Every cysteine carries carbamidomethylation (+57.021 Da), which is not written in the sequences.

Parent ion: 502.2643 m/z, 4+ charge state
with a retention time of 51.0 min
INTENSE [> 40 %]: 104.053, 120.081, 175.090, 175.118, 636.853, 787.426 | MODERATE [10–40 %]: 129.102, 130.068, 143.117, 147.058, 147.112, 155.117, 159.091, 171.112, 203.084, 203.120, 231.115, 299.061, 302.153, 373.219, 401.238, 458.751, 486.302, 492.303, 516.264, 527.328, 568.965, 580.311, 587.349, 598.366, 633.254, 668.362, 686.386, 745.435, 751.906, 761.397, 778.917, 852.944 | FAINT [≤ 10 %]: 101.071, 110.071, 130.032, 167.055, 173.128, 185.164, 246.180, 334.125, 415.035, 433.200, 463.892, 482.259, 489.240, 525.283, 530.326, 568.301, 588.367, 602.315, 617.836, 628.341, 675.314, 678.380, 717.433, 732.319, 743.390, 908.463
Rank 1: MAVMAMVIKDDRLNKDR
Confidence in the match: very high, 99%
Other contenders: none close
Mods: none
Elemental formula: C83H148N26O25S3
Precursor error: +0.5 ppm
From protein: 5'-deoxynucleotidase HDDC2 (HDDC2, Q7Z4H3)
Organism: Homo sapiens
Order not fixed by the main ion series: M1-A2, R12-D16
Explained peaks: y1 = 175.12; y6²⁺ = 401.24; y7²⁺ = 458.75; y8²⁺ = 516.26; y9²⁺ = 580.31; y10²⁺ = 636.85; y11²⁺ = 686.39; y12²⁺ = 751.91; y13²⁺ = 787.43; y13³⁺ = 525.28; y14²⁺ = 852.94; y14³⁺ = 568.97; b2 = 203.08; b3 = 302.15; y5-NH3 = 628.34; y12-NH3²⁺ = 743.39; y13-NH3²⁺ = 778.92; a2 = 175.09; int(AV-CO) = 143.12; int(AV) = 171.11; int(VM-CO) = 203.12; int(VM) = 231.12; int(MAM) = 334.13; Imm-M = 104.05

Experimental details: The sample comes from Homo sapiens. Conditions of this sample: material: ejaculated spermatozoa. The peptides result from digestion with trypsin. Peptide fragmentation: HCD.